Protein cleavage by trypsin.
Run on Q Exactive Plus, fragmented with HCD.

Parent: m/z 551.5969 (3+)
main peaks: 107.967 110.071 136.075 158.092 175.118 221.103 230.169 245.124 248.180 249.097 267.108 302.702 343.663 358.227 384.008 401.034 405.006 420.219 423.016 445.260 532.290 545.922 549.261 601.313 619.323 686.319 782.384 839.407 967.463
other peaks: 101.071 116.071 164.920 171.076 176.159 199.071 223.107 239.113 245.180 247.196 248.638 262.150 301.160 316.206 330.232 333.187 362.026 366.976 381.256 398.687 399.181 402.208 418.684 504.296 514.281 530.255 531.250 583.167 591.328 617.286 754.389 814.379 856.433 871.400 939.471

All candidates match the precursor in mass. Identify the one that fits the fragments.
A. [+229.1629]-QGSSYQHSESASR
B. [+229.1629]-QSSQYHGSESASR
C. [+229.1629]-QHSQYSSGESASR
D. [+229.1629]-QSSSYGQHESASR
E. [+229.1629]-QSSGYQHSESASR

Answer: D ([+229.1629]-QSSSYGQHESASR). Count the b and y ions that match: 7 for A, 9 for B, 7 for C, 17 for D and 9 for E.

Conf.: 0.99
Labelled peaks:
  175.118 y1
  262.150 y2
  333.187 y3
  420.219 y4
  549.261 y5
  686.319 y6
  343.663 y6^2
  814.379 y7
  871.400 y8
  358.227 b1
  445.260 b2
  532.290 b3
  619.323 b4
  782.384 b5
  839.407 b6
  967.463 b7
  617.286 b9^2
  158.092 y1-17
  245.124 y2-17
  402.208 y4-18
  531.250 y5-18
  398.687 y7-18^2
  399.181 y7-17^2
  514.281 b3-18
  601.313 b4-18
  330.232 a1
  504.296 a3
  591.328 a4
  754.389 a5
  939.471 a7
  545.922 p-17^3
  239.113 internal HE-28
  249.097 internal HE-18
  267.108 internal HE
  101.071 immonium Q
  110.071 immonium H
  136.075 immonium Y
  230.169 cleaved tag